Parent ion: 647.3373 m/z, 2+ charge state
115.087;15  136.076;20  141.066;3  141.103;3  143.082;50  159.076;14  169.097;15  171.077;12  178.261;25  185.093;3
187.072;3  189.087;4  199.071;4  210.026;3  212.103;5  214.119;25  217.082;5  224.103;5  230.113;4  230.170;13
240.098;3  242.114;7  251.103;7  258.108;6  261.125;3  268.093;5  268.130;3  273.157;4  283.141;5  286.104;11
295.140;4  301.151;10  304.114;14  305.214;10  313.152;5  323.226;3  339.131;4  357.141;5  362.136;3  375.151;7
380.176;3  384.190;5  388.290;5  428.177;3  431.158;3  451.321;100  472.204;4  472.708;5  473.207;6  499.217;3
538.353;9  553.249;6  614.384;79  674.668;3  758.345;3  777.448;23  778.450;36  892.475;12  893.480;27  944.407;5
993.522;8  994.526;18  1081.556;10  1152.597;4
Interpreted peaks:
451.321,y1+ +K(tmtpro)
614.384,y2+ +Y
777.448,y3+ +Y
892.475,y4+ +D
993.522,y5+ +T
143.082,b2+ +AA
214.119,b3+ +A
301.151,b4+ +S
283.141,b4-H2O+
384.190,b5-H2O+
499.217,b6-H2O+
115.087,a2+
273.157,a4+
141.066,AS-H2O internal
159.076,AS internal
171.077,ST-H2O internal
189.087,ST internal
199.071,TD-H2O internal
212.103,AAS-H2O internal
217.082,TD internal
230.113,AAS internal
286.104,STD-H2O internal
304.114,STD internal
375.151,ASTD internal
136.076,immonium Y
305.214,intact tag
Sequence: AAASTDYYK(tmtpro), probability 99%
Calculated monoisotopic mass: 1292.6573 Da
Precursor mass error: +2.1 ppm
Share of listed intensity explained: 62%
Cleavages seen: 7 of 8
Protein match: Pyruvate dehydrogenase E1 component subunit alpha, somatic form, mitochondrial (Pdha1, P35486)
Position in protein: 236-244
Observed mass: 1292.660 Da
Order not shown by the fragments: none

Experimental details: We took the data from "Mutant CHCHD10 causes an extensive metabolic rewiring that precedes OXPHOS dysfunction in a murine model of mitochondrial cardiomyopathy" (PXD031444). The sample analysed here came from Mus musculus. Sample conditions: material: heart. For digestion, trypsin was used. Mass spectrometer: Orbitrap Fusion Lumos. Fragmentation method: HCD.